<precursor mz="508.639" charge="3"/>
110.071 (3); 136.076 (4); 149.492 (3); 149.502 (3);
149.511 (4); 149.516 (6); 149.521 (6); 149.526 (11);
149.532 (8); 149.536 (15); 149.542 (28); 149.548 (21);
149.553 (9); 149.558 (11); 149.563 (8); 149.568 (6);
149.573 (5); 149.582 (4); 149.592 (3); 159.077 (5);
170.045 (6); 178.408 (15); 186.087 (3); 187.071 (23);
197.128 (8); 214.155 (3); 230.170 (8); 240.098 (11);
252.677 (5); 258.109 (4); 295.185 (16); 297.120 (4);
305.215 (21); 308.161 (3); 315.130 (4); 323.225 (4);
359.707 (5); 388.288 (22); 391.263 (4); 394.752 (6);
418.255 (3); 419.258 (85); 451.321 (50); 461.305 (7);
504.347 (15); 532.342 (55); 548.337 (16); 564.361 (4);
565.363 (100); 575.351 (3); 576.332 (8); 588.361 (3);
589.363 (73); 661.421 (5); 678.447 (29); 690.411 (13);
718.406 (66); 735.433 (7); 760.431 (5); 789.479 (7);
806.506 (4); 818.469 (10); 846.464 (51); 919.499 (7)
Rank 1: (+304.21)-NIGEQLNK(+304.21) (prob. 99%)
Modified residues: a TMTpro tag on the N-terminus and a TMTpro tag on K8
Formula: C54[13C]14H116N14[15N]4O20
Monoisotopic mass: 1522.8964 Da
Explained intensity: 68%
Bonds covered: 7 of 7
Observed mass: 1522.895 Da
Assigned peaks: internal GE-CO at 159.077 | internal GE at 187.071 | internal EQ-H2O at 240.098 | internal EQ at 258.109 | internal GEQ-H2O at 297.120 | tag ion at 305.215 | internal GEQ at 315.130 | a1 at 391.263 | b1 at 419.258 | y1 at 451.321 | a2 at 504.347 | b2 at 532.342 | y2-NH3 at 548.337 | y2 at 565.363 | b3 at 589.363 | y3-NH3 at 661.421 | y3 at 678.447 | a4 at 690.411 | b4 at 718.406 | y4-NH3 at 789.479 | y4 at 806.506 | a5 at 818.469 | b5 at 846.464

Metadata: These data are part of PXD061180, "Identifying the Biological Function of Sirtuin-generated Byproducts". The biological source of the sample is Homo sapiens. Recorded for this sample: strain: HCT116; material: cell lysate; extract: soluble fraction after 48-58 °C heat gradient; multiplexed treatments: water control, O-acetyl-ADP-ribose, ADP-ribose, nicotinamide, NAD, AMP (1 mM each). The enzyme used for digestion was trypsin. Tandem mass spectra were obtained on Orbitrap Fusion Lumos by means of HCD fragmentation.